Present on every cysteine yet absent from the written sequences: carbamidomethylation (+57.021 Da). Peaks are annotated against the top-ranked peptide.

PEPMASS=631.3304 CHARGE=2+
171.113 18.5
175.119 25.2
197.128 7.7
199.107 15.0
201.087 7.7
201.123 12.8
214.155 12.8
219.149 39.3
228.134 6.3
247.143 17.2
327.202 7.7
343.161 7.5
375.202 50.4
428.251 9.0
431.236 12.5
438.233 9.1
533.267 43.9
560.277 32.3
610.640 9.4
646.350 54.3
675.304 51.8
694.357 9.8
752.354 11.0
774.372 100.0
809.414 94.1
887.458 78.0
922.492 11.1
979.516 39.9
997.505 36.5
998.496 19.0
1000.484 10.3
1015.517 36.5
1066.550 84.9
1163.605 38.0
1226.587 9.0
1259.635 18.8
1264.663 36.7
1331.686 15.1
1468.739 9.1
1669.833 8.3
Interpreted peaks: 175.119 y1 | 431.236 y4 | 560.277 y5 | 675.304 y6 | 774.372 y7 | 887.458 y8 | 1015.517 y9 | 247.143 b2 | 375.202 b3 | 997.505 y9-H2O | 998.496 b9-H2O | 219.149 a2 | 201.087 EA internal | 228.134 VQ internal
Assignment: FVQIVDEANAR
Probability: 99%
Modified residues: none
Elemental formula: C55H88N16O18
Monoisotopic mass: 1260.6463 Da
Mass error: -0.0 ppm
Explained intensity: 46%
Bond coverage: 7 of 10
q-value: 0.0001
Source protein: Dual specificity protein phosphatase 23 (DUSP23, Q9BVJ7)
Location: 77-87
Species: Homo sapiens
Precursor neutral mass: 1260.646 Da
Residues whose order the peaks leave open: F1-V2, A8-A10

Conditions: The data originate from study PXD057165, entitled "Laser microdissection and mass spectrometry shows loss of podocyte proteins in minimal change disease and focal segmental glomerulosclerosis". The specimen is from Homo sapiens. FFPE kidney sections on PEN slides, deparaffinized; glomeruli laser-microdissected; proteins extracted by heating at 98°C in Tris/zwittergent, reduced with TCEP, alkylated with iodoacetamide, digested with trypsin/LysC; label-free LC-MS/MS on Q Exactive. Experimental condition: material: kidney glomeruli (laser-microdissected, FFPE biopsy); clinical group: membranous nephropathy. The proteins underwent trypsin digestion. Measurements were performed with Q Exactive as the instrument.